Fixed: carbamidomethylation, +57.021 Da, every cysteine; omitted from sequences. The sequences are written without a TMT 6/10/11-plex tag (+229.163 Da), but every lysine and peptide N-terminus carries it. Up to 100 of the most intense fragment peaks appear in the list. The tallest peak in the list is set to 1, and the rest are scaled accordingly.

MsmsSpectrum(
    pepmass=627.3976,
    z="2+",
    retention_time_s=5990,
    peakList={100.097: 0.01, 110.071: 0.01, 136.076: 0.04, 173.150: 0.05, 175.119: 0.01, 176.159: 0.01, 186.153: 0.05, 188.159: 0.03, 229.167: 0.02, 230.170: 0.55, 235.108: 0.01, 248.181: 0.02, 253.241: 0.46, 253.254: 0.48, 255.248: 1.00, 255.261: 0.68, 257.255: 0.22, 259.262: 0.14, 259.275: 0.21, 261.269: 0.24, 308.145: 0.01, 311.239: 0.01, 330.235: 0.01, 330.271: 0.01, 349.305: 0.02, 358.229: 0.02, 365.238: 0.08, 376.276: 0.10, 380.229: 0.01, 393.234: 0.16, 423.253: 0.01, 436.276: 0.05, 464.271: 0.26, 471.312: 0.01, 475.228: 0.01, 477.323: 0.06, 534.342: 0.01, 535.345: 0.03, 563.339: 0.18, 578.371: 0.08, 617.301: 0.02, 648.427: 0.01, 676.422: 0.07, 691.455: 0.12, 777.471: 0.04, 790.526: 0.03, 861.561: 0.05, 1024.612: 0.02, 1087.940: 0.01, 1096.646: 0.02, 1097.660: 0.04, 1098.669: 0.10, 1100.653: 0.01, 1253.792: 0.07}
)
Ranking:
#1 YAVLTTK (almost certain)
Modified residues: only the fixed ones
Explained intensity: 33%
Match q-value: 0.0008
Protein match: alpha-L-fucosidase (MGAL_10B020614, A0A8B6BNN3)
Protein's organism: Mytilus galloprovincialis
Measured neutral mass: 1252.781 Da
Residues whose order the peaks leave open: none
Peak assignments: 376.276 = y1 +K, 477.323 = y2 +T, 578.371 = y3 +T, 691.455 = y4 +L, 790.526 = y5 +V, 861.561 = y6 +A, 393.234 = b1 +Y, 464.271 = b2 +A, 563.339 = b3 +V, 676.422 = b4 +L, 777.471 = b5 +T, 365.238 = a1, 436.276 = a2, 535.345 = a3, 648.427 = a4, 1253.792 = precursor, 136.076 = imm(Y), 230.170 = cleaved tag

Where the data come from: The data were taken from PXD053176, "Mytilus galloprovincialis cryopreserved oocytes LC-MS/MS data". organism=Mytilus galloprovincialis. Sample conditions: material: oocytes; multiplexed conditions: seawater control, DMSO 1.5 M, ethylene glycol 1.5 M, each cryoprotectant with flash freezing or monitored slow freezing; fraction: 6. Digestion enzyme: trypsin. Instrument: LTQ Orbitrap Elite.